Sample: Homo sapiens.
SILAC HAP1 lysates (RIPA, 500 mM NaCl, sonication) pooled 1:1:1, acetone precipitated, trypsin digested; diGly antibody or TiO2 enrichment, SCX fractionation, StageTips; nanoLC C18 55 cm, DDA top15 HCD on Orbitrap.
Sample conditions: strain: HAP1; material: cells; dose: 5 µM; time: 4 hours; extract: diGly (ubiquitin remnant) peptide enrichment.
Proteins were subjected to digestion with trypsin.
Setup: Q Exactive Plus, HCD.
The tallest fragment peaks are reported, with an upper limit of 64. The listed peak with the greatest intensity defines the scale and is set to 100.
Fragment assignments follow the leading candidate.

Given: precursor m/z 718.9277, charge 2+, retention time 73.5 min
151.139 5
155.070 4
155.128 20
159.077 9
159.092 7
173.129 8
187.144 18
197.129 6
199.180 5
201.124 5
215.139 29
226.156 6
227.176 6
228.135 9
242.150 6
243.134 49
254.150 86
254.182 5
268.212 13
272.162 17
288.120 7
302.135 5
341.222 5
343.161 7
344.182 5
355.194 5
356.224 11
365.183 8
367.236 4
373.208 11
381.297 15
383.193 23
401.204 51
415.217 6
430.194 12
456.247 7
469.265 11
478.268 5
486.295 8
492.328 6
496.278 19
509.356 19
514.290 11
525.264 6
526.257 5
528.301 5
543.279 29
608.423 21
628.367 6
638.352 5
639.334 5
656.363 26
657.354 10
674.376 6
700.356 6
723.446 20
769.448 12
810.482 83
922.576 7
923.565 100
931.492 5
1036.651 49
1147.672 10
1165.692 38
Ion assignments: {"923.565": "y8", "254.150": "b3-H2O", "810.482": "y7", "401.204": "b4", "1036.651": "y9", "243.134": "int(IE)", "1165.692": "y10", "215.139": "int(TI)", "383.193": "b4-H2O", "608.423": "y5", "155.128": "y1", "723.446": "y6", "496.278": "b5-H2O", "509.356": "y4", "187.144": "int(TI-CO)", "272.162": "b3", "381.297": "y3", "268.212": "y2", "430.194": "int(SDVQ)", "514.290": "b5", "373.208": "a4", "1147.672": "y10-H2O", "228.135": "int(VQ)", "159.077": "b2", "486.295": "a5", "173.129": "int(LS-CO)", "456.247": "int(DVQL)", "343.161": "int(DVQ)", "197.129": "int(TI-H2O)", "242.150": "int(QL)", "227.176": "int(IL)", "492.328": "y4-NH3", "415.217": "int(LSDV)", "302.135": "int(SDV)", "344.182": "int(TIE)", "199.180": "int(IL-CO)", "201.124": "int(LS)"}
Best candidate: GTIEILSDVQLIK(+8) [almost certain]
Elemental formula: C58[13C]6H113N13[15N]2O21
Theoretical neutral mass: 1435.8377 Da
Precursor error: +2.2 ppm
Explained intensity: 79%
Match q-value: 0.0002
Precursor neutral mass: 1435.841 Da